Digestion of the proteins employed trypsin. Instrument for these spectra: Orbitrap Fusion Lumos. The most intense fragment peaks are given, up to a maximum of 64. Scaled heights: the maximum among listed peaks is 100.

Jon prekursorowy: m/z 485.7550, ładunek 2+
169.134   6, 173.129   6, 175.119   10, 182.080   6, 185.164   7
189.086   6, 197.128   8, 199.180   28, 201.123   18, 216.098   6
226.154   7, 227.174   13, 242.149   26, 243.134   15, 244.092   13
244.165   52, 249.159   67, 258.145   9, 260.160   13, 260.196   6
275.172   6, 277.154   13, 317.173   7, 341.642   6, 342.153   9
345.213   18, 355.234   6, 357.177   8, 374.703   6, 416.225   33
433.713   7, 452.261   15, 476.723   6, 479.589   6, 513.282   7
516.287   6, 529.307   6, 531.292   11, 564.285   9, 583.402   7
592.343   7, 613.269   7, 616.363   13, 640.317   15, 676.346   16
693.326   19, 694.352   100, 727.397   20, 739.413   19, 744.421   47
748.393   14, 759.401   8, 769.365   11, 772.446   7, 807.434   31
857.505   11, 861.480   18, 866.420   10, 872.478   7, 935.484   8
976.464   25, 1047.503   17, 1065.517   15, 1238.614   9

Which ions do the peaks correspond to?
244.17 [y2], 345.21 [y3], 531.29 [y4], 694.35 [y5], 807.43 [y6], 277.15 [b2], 226.15 [y2-H2O], 513.28 [y4-H2O], 676.35 [y5-H2O], 249.16 [a2]

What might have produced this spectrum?
YLYWTPK
Match confidence: confident, 98%

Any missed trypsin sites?
No site was missed.

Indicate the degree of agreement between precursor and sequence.
Referenced to the computed m/z of 485.7553, the error is -0.6 ppm.